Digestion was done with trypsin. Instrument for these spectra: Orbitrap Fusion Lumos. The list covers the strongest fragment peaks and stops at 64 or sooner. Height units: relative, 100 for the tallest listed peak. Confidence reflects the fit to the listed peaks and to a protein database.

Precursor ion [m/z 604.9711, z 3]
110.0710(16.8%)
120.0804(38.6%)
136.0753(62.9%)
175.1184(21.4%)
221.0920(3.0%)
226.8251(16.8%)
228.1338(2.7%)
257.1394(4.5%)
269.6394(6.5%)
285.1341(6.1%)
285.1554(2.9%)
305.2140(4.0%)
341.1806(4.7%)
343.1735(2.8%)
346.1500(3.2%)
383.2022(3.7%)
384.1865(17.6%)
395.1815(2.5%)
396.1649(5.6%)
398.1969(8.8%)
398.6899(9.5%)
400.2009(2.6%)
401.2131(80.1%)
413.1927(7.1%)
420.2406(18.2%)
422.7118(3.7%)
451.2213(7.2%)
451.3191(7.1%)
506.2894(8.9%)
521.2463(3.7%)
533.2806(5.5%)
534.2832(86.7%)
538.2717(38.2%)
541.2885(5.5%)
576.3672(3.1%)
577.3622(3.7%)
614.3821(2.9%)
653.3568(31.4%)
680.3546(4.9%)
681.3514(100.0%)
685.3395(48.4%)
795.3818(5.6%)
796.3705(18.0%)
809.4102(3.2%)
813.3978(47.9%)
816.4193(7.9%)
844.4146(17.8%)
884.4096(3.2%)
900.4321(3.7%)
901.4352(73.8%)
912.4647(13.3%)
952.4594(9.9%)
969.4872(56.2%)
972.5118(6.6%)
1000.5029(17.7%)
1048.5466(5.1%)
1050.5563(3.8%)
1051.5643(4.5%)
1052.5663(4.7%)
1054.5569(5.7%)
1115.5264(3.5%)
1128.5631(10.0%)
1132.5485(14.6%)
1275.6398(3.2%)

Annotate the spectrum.
110.07,imm H
120.08,imm F
136.08,imm Y
175.12,y1
221.09,YG internal
228.13,VQ internal
257.14,FH-CO internal
269.64,y4^2
285.13,FH internal
285.16,GVQ internal
305.21,tag ion
343.17,y5^2
383.20,y3-H2O
384.19,y3-NH3
398.20,y6-H2O^2
398.69,y6-NH3^2
401.21,y3
413.19,QFH internal
420.24,b1
506.29,a2
521.25,y4-NH3
534.28,b2
538.27,y4
653.36,a3
681.35,b3
685.34,y5
795.38,y6-H2O
796.37,y6-NH3
813.40,y6
816.42,a4
844.41,b4
884.41,b5-NH3
901.44,b5
912.46,y7
952.46,y8-NH3
969.49,y8
972.51,a6
1000.50,b6
1115.53,y9-NH3
1128.56,b7
1132.55,y9
1275.64,b8

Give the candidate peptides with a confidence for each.
  (tmtpro)-DNFYGVQFHPER, 99%

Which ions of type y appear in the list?
y1, y3, y4, y5, y6, y7, y8 and y9.

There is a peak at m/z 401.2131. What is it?
The peak at m/z 401.2131 is the ion y3, which here means the last 3 residues (PER), charge 1+.

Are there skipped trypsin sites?
It has none.